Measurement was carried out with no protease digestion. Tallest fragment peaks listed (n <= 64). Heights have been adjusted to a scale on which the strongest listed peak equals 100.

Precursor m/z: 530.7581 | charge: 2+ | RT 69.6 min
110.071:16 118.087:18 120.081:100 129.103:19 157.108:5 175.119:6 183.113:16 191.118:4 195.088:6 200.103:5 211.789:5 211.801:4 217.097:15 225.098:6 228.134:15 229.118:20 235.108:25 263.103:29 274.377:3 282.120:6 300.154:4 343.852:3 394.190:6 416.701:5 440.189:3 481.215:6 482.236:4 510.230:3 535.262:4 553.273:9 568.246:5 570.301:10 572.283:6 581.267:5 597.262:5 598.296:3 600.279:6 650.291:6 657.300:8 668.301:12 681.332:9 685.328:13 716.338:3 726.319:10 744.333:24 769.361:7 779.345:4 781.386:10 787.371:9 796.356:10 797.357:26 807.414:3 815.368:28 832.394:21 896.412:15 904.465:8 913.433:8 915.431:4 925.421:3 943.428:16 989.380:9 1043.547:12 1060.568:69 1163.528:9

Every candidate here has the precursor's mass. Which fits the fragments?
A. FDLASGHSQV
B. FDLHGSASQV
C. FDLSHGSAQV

The answer is C, FDLSHGSAQV. Series b and y, matched ions: 6 for A, 7 for B and 10 for C.

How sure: almost certain, 99%
Peak assignments:
- immonium F, 120.08
- b2, 263.10
- b8, 815.37
- b8-H2O, 797.36
- a2, 235.11
- b7, 744.33
- y2-NH3, 229.12
- y1, 118.09
- b9, 943.43
- immonium H, 110.07
- y2-H2O, 228.13
- y9-NH3, 896.41
- y7, 685.33
- y7-NH3, 668.30
- b7-H2O, 726.32
- y8-NH3, 781.39
- a8, 787.37
- y9, 913.43
- b6, 657.30
- a5, 572.28
- b5, 600.28
- internal HG, 195.09
- internal SHG, 282.12
- internal SH, 225.10
- internal AQ, 200.10
- y6-NH3, 581.27
- y3-NH3, 300.15
- a9, 915.43
- b9-H2O, 925.42
- y6, 598.30
- a7, 716.34